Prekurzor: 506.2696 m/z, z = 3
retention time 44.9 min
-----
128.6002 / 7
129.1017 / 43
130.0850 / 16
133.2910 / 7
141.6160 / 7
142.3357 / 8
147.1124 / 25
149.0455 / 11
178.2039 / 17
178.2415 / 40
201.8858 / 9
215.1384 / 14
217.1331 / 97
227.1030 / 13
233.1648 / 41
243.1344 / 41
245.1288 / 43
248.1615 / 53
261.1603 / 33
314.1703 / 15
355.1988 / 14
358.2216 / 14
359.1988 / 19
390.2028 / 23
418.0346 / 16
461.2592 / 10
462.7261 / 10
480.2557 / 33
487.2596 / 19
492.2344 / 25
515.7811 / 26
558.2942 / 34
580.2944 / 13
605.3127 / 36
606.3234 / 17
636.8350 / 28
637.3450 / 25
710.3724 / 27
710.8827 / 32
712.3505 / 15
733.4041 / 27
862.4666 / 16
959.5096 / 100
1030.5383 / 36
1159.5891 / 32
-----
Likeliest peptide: PFLEAPEKLDETK
Estimated probability: 99%
Molecular formula: C69H109N15O23 | Mass error: +3.2 ppm | Share of listed intensity explained: 83% | Backbone bonds with an ion: 11 of 12 | Source protein: Uncharacterized protein (I4F81_002723, A0ACC3BQ75) | Residues: 41-53 | Neutral mass: 1515.787 Da | Peptide ends: one end was not made by the enzyme
Assigned peaks: 147.1124 [y1+], 248.1615 [y2+], 492.2344 [y4+], 605.3127 [y5+], 733.4041 [y6+], 862.4666 [y7+], 959.5096 [y8+], 480.2557 [y8++], 1030.5383 [y9+], 515.7811 [y9++], 1159.5891 [y10+], 580.2944 [y10++], 636.8350 [y11++], 710.3724 [y12++], 245.1288 [b2+], 487.2596 [b4+], 558.2942 [b5+], 129.1017 [y1-H2O+], 130.0850 [y1-NH3+], 359.1988 [y3-H2O+], 637.3450 [b6-H2O+], 217.1331 [a2+], 215.1384 [internal LE-CO], 227.1030 [internal PE], 233.1648 [internal FL-CO], 243.1344 [internal LE], 261.1603 [internal FL], 314.1703 [internal LEA], 355.1988 [internal PEK], 390.2028 [internal FLE], 712.3505 [internal PEKLDE]

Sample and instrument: The sample material stems from Pyropia haitanensis. Sample details: material: thalli; treatment: desiccation to 5% relative water content. Protease: trypsin. Fragmentation was carried out by HCD, with Orbitrap Fusion Lumos as the instrument.